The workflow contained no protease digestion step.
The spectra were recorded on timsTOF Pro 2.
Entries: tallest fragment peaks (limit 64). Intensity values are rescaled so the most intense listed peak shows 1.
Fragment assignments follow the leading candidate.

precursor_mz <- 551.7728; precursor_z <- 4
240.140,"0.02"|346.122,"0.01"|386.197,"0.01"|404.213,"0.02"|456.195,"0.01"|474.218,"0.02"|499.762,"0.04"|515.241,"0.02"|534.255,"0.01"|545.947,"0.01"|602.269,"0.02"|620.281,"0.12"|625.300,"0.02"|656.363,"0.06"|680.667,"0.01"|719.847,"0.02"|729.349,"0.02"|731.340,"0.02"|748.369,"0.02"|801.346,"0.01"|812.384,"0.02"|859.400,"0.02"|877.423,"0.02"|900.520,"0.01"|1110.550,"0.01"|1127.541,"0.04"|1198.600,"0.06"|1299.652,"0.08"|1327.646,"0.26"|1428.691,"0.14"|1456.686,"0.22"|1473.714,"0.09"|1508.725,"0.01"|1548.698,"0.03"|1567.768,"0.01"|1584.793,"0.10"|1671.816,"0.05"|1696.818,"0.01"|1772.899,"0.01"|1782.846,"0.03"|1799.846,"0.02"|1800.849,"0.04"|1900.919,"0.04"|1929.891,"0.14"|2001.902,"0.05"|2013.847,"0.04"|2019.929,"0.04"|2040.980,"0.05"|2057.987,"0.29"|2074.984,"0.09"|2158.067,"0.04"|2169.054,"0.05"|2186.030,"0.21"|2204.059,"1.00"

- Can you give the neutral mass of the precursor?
  In daltons, 2203.062, from (m/z − 1.00728) × 4.

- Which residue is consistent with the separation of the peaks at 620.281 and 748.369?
  The spacing of 128.088 matches lysine (K), whose residue mass is 128.095.

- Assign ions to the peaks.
  346.122 = SEE internal, 386.197 = y3-H2O, 404.213 = y3, 474.218 = EEKS internal, 499.762 = b9²⁺, 515.241 = y4-H2O, 602.269 = y5-H2O, 620.281 = y5, 656.363 = b6, 719.847 = b13-H2O²⁺, 731.340 = y6-NH3, 748.369 = y6, 859.400 = y7-H2O, 877.423 = y7, 1110.550 = b10-NH3, 1198.600 = b11, 1299.652 = a12, 1327.646 = b12, 1428.691 = a13, 1456.686 = b13, 1548.698 = y13, 1567.768 = b14-NH3, 1584.793 = b14, 1671.816 = b15, 1782.846 = b16-H2O, 1800.849 = b16, 1929.891 = b17, 2001.902 = y17-H2O, 2019.929 = y17, 2040.980 = b18-NH3, 2057.987 = b18, 2204.059 = p

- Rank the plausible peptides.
  ALSVREARDEAEEKSEEKQ, probability 99%

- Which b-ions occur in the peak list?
  b6, b9, b11, b12, b13, b14, b15, b16, b17 and b18.